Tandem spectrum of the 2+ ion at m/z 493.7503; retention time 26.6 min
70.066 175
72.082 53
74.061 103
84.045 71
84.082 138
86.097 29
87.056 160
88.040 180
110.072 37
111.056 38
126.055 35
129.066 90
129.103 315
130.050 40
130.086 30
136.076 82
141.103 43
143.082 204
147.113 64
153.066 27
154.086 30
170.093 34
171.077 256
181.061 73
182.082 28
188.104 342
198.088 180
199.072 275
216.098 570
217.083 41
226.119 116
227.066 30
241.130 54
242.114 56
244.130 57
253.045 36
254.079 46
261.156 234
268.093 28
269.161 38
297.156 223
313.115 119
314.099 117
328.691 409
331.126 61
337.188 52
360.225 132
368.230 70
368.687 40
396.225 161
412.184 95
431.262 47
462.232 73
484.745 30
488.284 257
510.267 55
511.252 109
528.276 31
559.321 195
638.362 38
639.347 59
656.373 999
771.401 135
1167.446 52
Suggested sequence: NTDPAGAVNK
How sure: near certain
Theoretical neutral mass: 985.4829 Da
Precursor error: +3.2 ppm
Intensity explained: 77%
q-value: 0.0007
Organism: Homo sapiens
Observed mass: 985.486 Da
Order not shown by the fragments: N1-T2
Identified fragments: 70.066: imm. P; 72.082: imm. V; 74.061: imm. T; 84.082: imm. K-NH3; 87.056: a1+; 88.040: imm. D; 129.066: AG internal; 129.103: y1-H2O+; 130.086: y1-NH3+; 147.113: y1+; 188.104: a2+; 198.088: b2-H2O+; 199.072: b2-NH3+; 216.098: b2+; 217.083: TD internal; 226.119: PAG internal; 244.130: y2-NH3+; 261.156: y2+; 297.156: PAGA internal; 313.115: b3-H2O+; 314.099: b3-NH3+; 328.691: y7++; 331.126: b3+; 360.225: y3+; 396.225: PAGAV internal; 431.262: y4+; 484.745: parent-H2O++; 488.284: y5+; 510.267: PAGAVN internal; 559.321: y6+; 639.347: y7-NH3+; 656.373: y7+; 771.401: y8+

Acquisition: Sample organism: Homo sapiens. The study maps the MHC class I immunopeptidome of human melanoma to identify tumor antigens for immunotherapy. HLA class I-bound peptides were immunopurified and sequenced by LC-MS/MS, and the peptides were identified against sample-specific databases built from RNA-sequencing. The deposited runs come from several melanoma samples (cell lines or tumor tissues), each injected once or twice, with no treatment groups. No protease step here; the peptides were measured undigested. Tandem mass spectra were obtained on orbitrap.